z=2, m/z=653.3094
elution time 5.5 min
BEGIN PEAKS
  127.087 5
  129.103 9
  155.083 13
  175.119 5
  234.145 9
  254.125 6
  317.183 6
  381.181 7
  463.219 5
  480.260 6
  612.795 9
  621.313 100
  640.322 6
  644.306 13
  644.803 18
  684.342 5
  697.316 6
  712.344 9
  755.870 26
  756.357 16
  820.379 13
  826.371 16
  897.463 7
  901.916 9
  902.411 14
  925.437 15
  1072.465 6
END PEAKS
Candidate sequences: {"NRAPEEEVM[+15.9949]SK": "90%"}
Modifications: oxidation on M9 | Molecular formula: C52H88N16O21S | Precursor mass error: +0.9 ppm | Matched intensity: 60% | Organism: Acididesulfobacillus acetoxydans | Stretches of unproven order: N1-E6, S10-K11
Ion assignments:
129.103  y1-H2O
234.145  y2
254.125  b2-NH3
317.183  y3-CH4SO
381.181  y3
463.219  b8 2+
621.313  prec-CH4SO 2+
644.306  prec-H2O 2+
644.803  prec-NH3 2+
697.316  b6
826.371  b7
925.437  b8
1072.465  b9

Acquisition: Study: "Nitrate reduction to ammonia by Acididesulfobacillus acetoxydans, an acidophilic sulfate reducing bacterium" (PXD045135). The sample under study is from Acididesulfobacillus acetoxydans. Sample details: strain: DSM 29876; material: cells; medium: anoxic basal medium with glycerol and yeast extract; time: mid-exponential phase; treatment: nitrate as electron acceptor (20 mM nitrate). The proteins underwent trypsin digestion. The mass spectrometer used was Orbitrap Exploris 480, with HCD as the fragmentation method.